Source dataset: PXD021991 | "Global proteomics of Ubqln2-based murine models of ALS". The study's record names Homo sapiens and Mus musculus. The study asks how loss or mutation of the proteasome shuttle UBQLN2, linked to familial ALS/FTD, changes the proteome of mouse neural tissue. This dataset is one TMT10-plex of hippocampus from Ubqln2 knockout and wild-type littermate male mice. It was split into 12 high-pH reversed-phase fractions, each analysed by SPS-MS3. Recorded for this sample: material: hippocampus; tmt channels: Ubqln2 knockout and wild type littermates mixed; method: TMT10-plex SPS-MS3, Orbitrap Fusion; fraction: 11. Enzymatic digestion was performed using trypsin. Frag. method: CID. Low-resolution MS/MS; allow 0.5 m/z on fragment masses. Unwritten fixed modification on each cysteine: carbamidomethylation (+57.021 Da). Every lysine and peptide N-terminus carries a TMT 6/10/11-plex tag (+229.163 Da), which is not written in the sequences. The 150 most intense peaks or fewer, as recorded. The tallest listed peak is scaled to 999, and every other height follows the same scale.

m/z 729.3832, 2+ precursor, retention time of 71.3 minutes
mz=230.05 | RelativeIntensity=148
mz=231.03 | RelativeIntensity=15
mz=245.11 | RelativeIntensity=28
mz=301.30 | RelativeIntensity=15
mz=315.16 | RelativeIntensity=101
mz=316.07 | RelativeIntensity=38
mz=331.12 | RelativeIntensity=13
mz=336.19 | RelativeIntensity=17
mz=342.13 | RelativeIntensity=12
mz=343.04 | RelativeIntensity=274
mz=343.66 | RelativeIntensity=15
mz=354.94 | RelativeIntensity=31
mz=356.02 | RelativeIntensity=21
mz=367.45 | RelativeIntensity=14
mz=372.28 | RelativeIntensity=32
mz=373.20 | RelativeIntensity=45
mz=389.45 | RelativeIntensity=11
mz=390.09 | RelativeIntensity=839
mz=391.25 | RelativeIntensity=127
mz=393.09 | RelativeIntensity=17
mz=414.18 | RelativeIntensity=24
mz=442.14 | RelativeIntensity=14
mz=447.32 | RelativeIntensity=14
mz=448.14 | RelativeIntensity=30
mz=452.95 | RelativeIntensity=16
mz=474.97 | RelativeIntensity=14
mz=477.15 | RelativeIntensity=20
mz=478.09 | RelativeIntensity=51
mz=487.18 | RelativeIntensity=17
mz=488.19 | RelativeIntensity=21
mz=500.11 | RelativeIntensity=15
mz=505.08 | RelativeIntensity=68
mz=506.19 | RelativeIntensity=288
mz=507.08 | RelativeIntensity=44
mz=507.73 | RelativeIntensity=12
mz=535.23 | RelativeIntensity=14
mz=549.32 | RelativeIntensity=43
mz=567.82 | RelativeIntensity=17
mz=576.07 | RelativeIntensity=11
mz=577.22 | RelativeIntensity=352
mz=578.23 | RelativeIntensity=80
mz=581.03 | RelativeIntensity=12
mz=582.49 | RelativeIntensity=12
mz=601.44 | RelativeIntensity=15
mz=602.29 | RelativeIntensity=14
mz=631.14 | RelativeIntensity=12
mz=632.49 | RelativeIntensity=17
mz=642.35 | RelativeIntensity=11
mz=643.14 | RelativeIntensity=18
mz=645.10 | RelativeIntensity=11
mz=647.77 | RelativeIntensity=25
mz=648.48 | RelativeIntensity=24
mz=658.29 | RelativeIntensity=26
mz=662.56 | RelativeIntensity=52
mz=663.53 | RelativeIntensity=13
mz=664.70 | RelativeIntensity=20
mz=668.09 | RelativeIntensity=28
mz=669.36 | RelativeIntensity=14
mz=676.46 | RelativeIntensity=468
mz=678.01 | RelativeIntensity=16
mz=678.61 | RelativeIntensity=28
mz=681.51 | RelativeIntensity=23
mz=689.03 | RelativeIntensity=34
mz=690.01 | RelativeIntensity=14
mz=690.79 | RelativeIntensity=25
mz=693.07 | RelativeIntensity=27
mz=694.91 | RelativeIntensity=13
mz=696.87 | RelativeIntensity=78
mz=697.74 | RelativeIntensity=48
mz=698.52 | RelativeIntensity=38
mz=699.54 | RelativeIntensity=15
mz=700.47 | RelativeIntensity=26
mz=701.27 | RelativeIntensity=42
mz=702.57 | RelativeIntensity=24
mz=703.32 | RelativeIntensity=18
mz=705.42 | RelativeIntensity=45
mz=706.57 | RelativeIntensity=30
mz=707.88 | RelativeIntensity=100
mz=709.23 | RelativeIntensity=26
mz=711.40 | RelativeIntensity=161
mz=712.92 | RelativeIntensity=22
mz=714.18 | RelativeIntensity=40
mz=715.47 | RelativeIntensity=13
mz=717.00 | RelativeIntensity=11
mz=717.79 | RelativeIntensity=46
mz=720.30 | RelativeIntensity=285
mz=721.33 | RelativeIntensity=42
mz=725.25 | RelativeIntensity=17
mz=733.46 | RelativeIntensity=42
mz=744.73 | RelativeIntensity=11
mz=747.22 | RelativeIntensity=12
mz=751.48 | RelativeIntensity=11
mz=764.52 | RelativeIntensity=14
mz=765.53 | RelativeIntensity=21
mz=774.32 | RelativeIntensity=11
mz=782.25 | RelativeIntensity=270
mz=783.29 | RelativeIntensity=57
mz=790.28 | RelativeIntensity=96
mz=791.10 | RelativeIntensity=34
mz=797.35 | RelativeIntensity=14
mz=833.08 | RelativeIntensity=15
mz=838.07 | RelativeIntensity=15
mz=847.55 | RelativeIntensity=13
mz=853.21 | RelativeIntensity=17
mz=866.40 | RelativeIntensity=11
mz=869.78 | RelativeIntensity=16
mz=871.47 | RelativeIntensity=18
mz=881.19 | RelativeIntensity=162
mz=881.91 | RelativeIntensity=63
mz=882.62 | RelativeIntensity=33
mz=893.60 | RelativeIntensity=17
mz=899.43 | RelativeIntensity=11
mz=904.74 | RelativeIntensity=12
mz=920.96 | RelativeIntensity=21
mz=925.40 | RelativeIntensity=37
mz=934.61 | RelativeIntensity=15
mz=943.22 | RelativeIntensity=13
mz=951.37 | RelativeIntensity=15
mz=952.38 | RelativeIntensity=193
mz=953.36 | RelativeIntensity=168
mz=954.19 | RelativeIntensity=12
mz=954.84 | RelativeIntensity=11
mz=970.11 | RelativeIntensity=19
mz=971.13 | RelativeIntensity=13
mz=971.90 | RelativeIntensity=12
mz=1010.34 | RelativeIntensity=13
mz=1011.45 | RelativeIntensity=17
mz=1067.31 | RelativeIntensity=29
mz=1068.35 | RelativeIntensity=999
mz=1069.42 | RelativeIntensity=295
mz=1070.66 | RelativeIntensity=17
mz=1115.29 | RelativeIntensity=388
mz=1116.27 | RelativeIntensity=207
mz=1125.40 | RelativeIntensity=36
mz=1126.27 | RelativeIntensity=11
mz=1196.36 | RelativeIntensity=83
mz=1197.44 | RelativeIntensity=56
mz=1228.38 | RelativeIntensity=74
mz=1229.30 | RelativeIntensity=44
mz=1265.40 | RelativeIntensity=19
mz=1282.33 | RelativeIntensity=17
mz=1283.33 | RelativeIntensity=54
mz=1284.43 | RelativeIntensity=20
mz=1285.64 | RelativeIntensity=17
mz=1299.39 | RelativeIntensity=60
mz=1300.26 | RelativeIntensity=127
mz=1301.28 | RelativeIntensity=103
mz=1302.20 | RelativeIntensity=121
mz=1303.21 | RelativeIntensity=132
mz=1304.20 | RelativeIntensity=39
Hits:
1. LYAVGGYDGASR - confident
Modifications: only the fixed ones
Formula: C62[13C]4H101N16[15N]O20
Theoretical neutral mass: 1456.7513 Da
Mass error: +0.4 ppm
Matched intensity: 63%
Bond coverage: 10 of 11
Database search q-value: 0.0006
Order not fixed by the main ion series: S11-R12
Assigned peaks:
y4+	390.09
y5+ +D	505.08
y6+ +Y	668.09
y8+ +GG	782.25
y9+ +V	881.19
y10+ +A	952.38
y11+ +Y	1115.29
b1+ +L	343.04
b2+ +Y	506.19
b3+ +A	577.22
b4+ +V	676.46
b5+ +G	733.46
b6+ +G	790.28
b8+ +YD	1068.35
b9+ +G	1125.40
b10+ +A	1196.36
b4-H2O+	658.29
a1+	315.16
a2+	478.09
a5+	705.42
a7+	925.40
parent-H2O++	720.30
y4+ M+1	391.25
b2+ M+1	507.08
b3+ M+1	578.23
y8+ M+1	783.29
b6+ M+1	791.10
b8+ M+1	1069.42
y11+ M+1	1116.27
b9+ M+1	1126.27
b10+ M+1	1197.44